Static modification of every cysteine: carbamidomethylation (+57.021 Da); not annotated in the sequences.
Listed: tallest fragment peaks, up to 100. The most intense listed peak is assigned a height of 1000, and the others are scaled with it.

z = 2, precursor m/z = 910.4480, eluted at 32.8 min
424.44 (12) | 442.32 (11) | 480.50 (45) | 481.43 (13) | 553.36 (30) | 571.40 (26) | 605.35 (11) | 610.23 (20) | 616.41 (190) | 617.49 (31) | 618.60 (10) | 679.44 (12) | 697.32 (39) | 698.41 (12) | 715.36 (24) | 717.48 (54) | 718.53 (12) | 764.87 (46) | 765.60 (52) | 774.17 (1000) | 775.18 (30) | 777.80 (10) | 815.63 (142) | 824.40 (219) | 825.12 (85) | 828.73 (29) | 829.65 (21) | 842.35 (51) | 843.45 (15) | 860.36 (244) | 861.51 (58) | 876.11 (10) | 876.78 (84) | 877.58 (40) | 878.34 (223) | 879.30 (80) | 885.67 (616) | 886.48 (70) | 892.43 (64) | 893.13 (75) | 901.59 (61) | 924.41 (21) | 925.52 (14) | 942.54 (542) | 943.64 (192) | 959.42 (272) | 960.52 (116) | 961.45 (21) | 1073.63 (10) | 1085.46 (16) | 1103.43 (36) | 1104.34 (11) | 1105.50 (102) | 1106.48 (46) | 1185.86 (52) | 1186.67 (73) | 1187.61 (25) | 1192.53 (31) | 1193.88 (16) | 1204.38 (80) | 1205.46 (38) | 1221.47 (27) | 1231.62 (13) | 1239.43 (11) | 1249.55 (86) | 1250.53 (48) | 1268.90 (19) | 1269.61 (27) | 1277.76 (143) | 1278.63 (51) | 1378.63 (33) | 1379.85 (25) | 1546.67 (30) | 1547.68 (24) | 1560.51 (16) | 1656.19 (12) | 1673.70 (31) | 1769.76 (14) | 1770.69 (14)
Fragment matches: y5 at 616.41, y6 at 717.48, y8 at 942.54, y9 at 1105.50, y10 at 1192.53, y11 at 1249.55, y12 at 1378.63, y14 at 1546.67, y14^2 at 774.17, y15^2 at 824.40, b6 at 571.40, b8 at 715.36, b9 at 878.34, b11 at 1103.43, b12 at 1204.38, b16 at 1673.70, y8-H2O at 924.41, y15-H2O^2 at 815.63, b8-H2O at 697.32, b9-H2O at 860.36, b12-H2O at 1186.67, prec-H2O^2 at 901.59, y5 M+1 at 617.49, b8-H2O M+1 at 698.41, y6 M+1 at 718.53, b9-H2O M+1 at 861.51, b9 M+1 at 879.30, y8 M+1 at 943.64, b11 M+1 at 1104.34, y9 M+1 at 1106.48, b12 M+1 at 1205.46, y11 M+1 at 1250.53, y14 M+1 at 1547.68
Peptide: TATPAEGSYPQTPMQLK 99%
Bonds covered: 10 of 16
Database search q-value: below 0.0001
Observed mass: 1818.881 Da

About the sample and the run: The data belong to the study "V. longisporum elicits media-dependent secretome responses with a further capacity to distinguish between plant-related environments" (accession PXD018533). The sample is from Verticillium longisporum. The sample: strain: Vl43; material: culture supernatant (exoproteome); medium: simulated xylem medium; time: 4 days in test medium after 4 days pre-culture. The digesting enzyme was trypsin. Mass spectrometer LTQ Orbitrap Velos, fragmentation CID. MS2 resolution: low (0.5 m/z tolerance).